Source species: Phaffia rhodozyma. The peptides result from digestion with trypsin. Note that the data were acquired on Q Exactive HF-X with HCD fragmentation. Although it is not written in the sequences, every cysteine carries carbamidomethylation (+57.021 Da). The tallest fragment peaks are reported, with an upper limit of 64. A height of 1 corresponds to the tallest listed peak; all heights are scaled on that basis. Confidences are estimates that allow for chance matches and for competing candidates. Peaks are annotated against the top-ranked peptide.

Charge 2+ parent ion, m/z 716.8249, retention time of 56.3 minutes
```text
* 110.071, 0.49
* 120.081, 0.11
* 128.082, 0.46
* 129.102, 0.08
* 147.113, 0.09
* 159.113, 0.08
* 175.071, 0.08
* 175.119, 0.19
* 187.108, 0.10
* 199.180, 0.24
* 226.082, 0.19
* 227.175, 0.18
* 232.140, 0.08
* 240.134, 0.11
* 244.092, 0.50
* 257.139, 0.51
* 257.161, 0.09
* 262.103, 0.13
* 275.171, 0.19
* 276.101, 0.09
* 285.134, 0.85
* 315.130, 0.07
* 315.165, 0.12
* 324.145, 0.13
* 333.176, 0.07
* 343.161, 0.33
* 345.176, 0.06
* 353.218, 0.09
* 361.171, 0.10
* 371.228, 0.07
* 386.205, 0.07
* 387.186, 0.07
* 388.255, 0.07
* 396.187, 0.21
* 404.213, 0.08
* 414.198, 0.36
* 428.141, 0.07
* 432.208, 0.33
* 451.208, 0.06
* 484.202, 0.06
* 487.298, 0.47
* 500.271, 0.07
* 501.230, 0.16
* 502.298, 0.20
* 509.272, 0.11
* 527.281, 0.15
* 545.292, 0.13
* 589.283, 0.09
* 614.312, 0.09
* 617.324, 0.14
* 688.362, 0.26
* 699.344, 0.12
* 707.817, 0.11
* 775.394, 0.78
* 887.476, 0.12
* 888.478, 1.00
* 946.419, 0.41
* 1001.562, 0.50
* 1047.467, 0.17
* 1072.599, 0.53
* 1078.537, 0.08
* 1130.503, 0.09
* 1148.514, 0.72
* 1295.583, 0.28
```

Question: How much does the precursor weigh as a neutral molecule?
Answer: Subtract 1.00728 from the m/z and multiply the result by 2: 1431.635 Da.

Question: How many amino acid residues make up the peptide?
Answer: Peptide length = 11 residues.

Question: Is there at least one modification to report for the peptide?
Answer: None.

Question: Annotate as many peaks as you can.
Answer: 175.119 y1 +R | 589.283 y4 +WNN | 946.419 y7 +PME | 1047.467 y8 +T | 1148.514 y9 +T | 1295.583 y10 +F | 285.134 b2 +HF | 1130.503 y9-H2O | 257.139 a2 | 707.817 precursor-H2O++ | 110.071 H immonium | 120.081 F immonium

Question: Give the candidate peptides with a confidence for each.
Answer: HFTTPMEWNNR
Confidence: 0.99
Further peaks fit a co-eluting peptide: SSSVAIISADNIQK (2+, m/z 716.89): 147.113 y1 | 175.071 b2 | 262.103 b3 | 275.171 y2 | 361.171 b4 | 388.255 y3 | 432.208 b5 | 502.298 y4 | 545.292 b6 | 617.324 y5 | 688.362 y6 | 775.394 y7 | 888.478 y8 | 1001.562 y9 | 1072.599 y10